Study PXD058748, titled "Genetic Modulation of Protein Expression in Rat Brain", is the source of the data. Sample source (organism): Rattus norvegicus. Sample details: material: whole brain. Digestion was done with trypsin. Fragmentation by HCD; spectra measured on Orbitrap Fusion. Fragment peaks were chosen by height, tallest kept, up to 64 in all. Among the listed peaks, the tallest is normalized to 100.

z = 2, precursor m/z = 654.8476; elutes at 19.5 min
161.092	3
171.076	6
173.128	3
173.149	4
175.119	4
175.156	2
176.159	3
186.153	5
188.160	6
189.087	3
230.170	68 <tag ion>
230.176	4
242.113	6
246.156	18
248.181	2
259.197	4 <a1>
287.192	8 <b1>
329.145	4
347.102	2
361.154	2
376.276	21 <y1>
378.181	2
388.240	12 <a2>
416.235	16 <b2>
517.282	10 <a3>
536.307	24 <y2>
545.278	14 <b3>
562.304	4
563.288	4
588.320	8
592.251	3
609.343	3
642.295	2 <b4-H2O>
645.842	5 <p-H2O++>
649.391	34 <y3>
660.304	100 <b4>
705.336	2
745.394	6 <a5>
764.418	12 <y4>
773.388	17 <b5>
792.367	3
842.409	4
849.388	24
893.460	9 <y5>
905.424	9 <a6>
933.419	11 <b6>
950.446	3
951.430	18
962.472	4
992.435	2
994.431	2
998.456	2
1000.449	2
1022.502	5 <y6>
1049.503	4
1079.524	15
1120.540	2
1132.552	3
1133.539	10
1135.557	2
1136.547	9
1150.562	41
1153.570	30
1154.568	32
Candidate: (+229.16)-GEEDLC(+57.02)K(+229.16) (99%)
Precursor mass error: +0.7 ppm | Share of listed intensity explained: 55% | Bonds covered: 6 of 6 | Residues the ladder does not order: none